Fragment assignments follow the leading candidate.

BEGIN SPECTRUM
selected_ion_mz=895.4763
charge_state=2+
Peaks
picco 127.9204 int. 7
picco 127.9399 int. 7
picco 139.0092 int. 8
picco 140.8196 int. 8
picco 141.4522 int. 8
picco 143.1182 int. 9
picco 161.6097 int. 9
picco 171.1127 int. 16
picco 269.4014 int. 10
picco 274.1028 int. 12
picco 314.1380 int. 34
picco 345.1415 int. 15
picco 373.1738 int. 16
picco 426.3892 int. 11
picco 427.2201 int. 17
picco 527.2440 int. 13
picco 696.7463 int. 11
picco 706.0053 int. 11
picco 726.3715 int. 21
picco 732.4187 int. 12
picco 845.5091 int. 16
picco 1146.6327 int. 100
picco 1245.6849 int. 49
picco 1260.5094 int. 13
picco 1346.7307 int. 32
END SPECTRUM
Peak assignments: y10 (1146.6327), y11 (1245.6849), y12 (1346.7307), b2 (171.1127), b4 (373.1738), y7 (845.5091), internal-ASDA (345.1415), b6-H2O (527.2440), y6 (732.4187), internal-ASD (274.1028), a2 (143.1182)
Best hit: VASDATVSDVIETLIEK (probable)
Molecular formula: C77H132N18O30 | Calculated monoisotopic mass: 1788.9357 Da | Precursor error: +1.3 ppm | Matched intensity: 62% | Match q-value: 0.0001 | Neutral mass: 1788.938 Da | Order not shown by the fragments: V1-A2, S3-D4, S8-V10, E12-K17

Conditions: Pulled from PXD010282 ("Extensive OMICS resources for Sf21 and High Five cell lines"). Species listed for the study: Spodoptera frugiperda and Trichoplusia ni. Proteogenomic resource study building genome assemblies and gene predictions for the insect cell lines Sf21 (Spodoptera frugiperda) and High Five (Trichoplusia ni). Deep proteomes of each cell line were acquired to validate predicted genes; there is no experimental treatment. Sample conditions: strain: High Five; material: cells; extract: tryptic peptides, high pH reversed-phase prefractionated; method: MaxQuant Andromeda peak list, HCD FTMS. The digest was prepared with trypsin. Processing: isotope clusters collapsed and converted to charge 1; other peaks left as measured.